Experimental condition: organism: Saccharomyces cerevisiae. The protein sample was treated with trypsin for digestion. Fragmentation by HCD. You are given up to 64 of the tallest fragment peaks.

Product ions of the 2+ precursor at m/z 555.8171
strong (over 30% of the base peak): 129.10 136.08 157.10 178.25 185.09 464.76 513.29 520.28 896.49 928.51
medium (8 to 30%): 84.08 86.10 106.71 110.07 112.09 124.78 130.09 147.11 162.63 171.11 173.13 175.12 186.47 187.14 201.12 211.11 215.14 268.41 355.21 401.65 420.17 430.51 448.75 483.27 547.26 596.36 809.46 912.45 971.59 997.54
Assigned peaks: {"y1+ +K": 147.11, "y3+ +HA": 355.21, "y4+ +Q": 483.27, "y5+ +L": 596.36, "y7+ +NV": 809.46, "y8+ +S": 896.49, "y8++": 448.75, "y9+ +T": 997.54, "b2+ +LT": 215.14, "y1-H2O+": 129.10, "y1-NH3+": 130.09, "y2-NH3+": 201.12, "a2+": 187.14, "Imm-K-NH3": 84.08, "Imm-L/I": 86.10, "Imm-H": 110.07}
First choice: LTSNVLQHAK - 99%
Elemental formula: C48H83N15O15
Monoisotopic mass: 1109.6193 Da
Share of listed intensity explained: 37%